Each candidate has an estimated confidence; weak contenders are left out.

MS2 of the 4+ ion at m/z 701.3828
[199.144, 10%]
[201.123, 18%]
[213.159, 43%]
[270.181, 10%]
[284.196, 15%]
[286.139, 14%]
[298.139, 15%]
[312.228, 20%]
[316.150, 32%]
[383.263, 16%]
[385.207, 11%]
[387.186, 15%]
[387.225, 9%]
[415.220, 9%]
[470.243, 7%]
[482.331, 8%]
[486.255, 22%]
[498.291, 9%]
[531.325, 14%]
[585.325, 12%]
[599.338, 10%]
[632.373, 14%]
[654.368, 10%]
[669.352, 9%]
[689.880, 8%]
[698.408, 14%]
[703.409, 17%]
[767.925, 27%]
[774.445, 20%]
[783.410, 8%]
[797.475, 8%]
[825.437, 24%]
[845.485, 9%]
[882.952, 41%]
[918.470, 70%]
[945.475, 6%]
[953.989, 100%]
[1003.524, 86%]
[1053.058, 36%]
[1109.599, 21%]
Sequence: VTDVAVLVVAADDGVRPQTLEAISHAR [almost certain]
Modified residues: none
Formula: C121H204N36O40
Matched intensity: 88%
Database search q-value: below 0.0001
Fragment ions:
| m/z | ion |
|---|---|
| 953.989 | y18^2+ |
| 1003.524 | y19^2+ |
| 918.470 | y17^2+ |
| 213.159 | internal VL |
| 882.952 | y16^2+ |
| 1053.058 | y20^2+ |
| 316.150 | b3 |
| 767.925 | y14^2+ |
| 825.437 | y15^2+ |
| 486.255 | b5 |
| 1109.599 | y21^2+ |
| 312.228 | internal VLV |
| 201.123 | b2 |
| 383.263 | internal VAVL |
| 387.186 | internal TDVA |
| 298.139 | b3-H2O |
| 284.196 | internal AVL |
| 286.139 | internal DVA |
| 698.408 | b7 |
| 585.325 | b6 |
| 385.207 | internal DVAV |
| 654.368 | y6 |
| 270.181 | internal VAV |
| 199.144 | internal VV |
| 415.220 | b4 |
| 669.352 | y19^3+ |
| 387.225 | a4 |
| 783.410 | y7 |
| 689.880 | y12^2+ |
| 797.475 | b8 |
| 470.243 | y4 |
| 945.475 | y18-NH3^2+ |

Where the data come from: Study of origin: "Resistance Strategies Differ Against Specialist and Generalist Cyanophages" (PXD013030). Recorded for this sample: organism: Synechococcus; treatment: cyanophage infection. Proteins were cut into peptides with trypsin. The mass spectrometer used was Q Exactive, with HCD as the fragmentation method.